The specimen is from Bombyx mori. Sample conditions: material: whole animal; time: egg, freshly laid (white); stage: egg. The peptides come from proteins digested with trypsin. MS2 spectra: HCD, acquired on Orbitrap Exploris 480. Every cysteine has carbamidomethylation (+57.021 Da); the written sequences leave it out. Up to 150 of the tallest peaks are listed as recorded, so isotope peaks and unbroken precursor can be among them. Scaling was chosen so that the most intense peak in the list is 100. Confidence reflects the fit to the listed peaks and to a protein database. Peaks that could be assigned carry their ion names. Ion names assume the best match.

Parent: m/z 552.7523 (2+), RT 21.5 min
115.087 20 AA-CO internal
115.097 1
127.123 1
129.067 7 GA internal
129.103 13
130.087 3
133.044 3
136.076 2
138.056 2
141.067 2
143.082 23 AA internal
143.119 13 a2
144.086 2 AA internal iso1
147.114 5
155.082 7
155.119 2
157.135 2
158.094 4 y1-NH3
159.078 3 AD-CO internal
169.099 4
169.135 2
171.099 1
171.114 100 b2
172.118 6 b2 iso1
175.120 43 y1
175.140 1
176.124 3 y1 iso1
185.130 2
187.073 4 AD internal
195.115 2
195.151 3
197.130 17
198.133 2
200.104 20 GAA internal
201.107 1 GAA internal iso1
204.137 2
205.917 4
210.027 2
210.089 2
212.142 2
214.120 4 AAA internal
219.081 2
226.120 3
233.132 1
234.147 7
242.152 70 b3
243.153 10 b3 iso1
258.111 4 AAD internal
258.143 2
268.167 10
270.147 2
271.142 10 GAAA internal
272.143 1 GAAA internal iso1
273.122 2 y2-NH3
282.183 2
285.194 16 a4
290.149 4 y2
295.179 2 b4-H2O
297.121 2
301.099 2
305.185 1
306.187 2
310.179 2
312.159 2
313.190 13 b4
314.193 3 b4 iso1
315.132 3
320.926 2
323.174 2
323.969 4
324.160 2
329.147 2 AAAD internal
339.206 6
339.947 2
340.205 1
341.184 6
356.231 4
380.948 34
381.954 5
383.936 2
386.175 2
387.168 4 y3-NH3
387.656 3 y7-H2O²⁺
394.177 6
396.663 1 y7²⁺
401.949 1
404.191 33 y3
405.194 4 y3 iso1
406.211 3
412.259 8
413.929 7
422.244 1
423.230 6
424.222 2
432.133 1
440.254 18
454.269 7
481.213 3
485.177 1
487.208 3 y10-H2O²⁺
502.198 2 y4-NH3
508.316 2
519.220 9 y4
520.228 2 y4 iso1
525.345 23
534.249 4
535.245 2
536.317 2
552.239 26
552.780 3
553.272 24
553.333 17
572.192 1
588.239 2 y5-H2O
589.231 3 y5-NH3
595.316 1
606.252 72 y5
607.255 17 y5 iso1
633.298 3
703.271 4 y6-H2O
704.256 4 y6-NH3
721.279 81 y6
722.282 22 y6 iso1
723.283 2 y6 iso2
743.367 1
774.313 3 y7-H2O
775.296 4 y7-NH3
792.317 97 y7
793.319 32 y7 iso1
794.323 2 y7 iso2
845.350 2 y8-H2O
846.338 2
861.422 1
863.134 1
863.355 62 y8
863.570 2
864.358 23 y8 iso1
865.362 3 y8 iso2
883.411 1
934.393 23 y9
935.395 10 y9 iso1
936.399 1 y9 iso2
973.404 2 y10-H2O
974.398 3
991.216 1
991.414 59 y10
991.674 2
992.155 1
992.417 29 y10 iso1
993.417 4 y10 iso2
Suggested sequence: LGAAADSDNDR (prob. 0.99)
Modifications: none
Elemental formula: C42H69N15O20
Protein match: Hemolymph protein (Q05432)
Taxon: Bombyx mori
Precursor neutral mass: 1103.490 Da
Order not fixed by the main ion series: none